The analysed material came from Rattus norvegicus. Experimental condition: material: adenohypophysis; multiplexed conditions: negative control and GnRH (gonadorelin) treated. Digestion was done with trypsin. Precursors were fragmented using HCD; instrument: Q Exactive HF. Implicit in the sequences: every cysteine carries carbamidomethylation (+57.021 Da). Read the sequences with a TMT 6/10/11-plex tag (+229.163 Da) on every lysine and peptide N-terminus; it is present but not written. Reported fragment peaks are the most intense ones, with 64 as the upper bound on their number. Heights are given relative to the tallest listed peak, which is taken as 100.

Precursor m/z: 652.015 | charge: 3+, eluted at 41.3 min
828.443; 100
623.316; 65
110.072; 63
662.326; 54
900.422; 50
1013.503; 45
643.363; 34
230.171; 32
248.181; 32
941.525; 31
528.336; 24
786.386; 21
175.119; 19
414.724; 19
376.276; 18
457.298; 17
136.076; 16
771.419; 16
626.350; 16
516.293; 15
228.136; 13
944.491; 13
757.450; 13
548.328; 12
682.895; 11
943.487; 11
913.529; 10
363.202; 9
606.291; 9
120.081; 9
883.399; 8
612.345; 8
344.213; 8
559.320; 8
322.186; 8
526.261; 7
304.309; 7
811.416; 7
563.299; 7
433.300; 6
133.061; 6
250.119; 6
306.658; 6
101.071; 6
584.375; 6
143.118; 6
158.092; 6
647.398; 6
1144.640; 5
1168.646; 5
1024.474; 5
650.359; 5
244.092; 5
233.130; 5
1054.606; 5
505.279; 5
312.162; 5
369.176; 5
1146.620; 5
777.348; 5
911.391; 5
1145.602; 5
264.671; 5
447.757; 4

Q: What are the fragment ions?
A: [(175.119, "y1 +R"), (363.202, "y3 +ST"), (526.261, "y4 +Y"), (623.316, "y5 +P"), (312.162, "y5++"), (786.386, "y6 +Y"), (900.422, "y7 +N"), (1013.503, "y8 +I"), (344.213, "b1 +N"), (457.298, "b2 +L"), (528.336, "b3 +A"), (643.363, "b4 +D"), (771.419, "b5 +Q"), (828.443, "b6 +G"), (941.525, "b7 +I"), (1054.606, "b8 +I"), (1168.646, "b9 +N"), (158.092, "y1-NH3"), (606.291, "y5-NH3"), (883.399, "y7-NH3"), (811.416, "b6-NH3"), (913.529, "a7"), (228.136, "internal IN"), (244.092, "internal DQ"), (101.071, "imm Q"), (136.076, "imm Y"), (230.171, "whole tag")]

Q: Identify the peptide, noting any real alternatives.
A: NLADQGIINYPYSTR [0.99]

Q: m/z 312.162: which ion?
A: m/z 312.162 represents y5++, namely the last 5 residues (PYSTR), charge 2+.

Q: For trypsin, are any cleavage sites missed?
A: None present.

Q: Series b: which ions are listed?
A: b1, b2, b3, b4, b5, b6, b7, b8 and b9.

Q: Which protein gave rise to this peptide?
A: von Willebrand factor A domain-containing protein 8 (Vwa8, A0A0G2K3W1), residues 963 to 977 (other genes whose proteins hold it: 1).